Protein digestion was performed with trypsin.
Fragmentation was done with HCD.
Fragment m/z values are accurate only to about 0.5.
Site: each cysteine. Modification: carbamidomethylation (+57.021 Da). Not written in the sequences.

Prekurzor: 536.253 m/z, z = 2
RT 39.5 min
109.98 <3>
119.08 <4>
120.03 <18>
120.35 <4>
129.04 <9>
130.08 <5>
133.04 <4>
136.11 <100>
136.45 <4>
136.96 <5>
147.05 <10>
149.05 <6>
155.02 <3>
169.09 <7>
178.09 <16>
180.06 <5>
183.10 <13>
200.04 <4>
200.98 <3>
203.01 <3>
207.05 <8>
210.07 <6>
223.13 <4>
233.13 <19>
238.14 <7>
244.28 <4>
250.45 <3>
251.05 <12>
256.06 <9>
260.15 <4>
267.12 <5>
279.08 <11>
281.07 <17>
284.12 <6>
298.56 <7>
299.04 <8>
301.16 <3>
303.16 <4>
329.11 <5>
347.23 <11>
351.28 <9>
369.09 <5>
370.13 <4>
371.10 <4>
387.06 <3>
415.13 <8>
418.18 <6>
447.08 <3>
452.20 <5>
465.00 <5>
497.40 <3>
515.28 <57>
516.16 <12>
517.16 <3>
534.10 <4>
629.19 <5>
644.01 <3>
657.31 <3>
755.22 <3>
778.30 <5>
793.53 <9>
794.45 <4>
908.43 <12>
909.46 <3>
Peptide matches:
* YDYDPASLK: 0.99
Elemental formula: C49H70N10O17; Calculated mass: 1070.4920 Da; Share of listed intensity explained: 29%; Cleavages seen: 7 of 8; Cleavage: one end was not made by the enzyme
Fragment ions: 129.04 y1-H2O+ | 147.05 y1+ | 251.05 a2+ | 260.15 y2+ | 279.08 b2+ | 347.23 y3+ | 418.18 y4+ | 515.28 y5+ | 516.16 y5+ 13C | 793.53 y7+ | 794.45 y7+ 13C | 908.43 y8+ | 909.46 y8+ 13C